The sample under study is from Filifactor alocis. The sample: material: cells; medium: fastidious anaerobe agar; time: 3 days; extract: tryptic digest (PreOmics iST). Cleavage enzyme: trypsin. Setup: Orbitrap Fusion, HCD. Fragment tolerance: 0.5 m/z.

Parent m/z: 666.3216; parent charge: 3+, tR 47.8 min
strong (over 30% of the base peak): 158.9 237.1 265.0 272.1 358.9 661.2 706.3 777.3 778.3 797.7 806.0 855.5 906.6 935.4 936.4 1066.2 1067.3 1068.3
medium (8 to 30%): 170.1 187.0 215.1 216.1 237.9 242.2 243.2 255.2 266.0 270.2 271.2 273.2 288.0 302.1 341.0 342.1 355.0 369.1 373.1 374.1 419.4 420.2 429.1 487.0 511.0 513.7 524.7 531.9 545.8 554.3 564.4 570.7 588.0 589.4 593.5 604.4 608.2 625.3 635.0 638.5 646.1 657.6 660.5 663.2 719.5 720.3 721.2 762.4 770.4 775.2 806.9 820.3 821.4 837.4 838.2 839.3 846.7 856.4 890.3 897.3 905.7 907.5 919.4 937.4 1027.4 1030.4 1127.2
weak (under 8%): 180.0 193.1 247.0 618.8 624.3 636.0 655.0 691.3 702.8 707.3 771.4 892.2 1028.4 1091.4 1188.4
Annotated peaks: 272.1 y2 | 706.3 y6 | 777.3 y7 | 890.3 y8 | 1027.4 y9 | 770.4 y13^2 | 806.0 y14^2 | 855.5 y15^2 | 288.0 b2 | 554.3 b9^2 | 369.1 b3-18 | 358.9 a3 | 660.5 precursor-18^3 | 158.9 imm(W) | 707.3 y6 isotope | 778.3 y7 isotope | 1028.4 y9 isotope
Best match: WTVATNHC(cam)HLAAAYEPR
Posterior probability: 99%
Calculated monoisotopic mass: 1995.9374 Da | Backbone bonds with an ion: 8 of 16 | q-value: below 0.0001 | Species: Filifactor alocis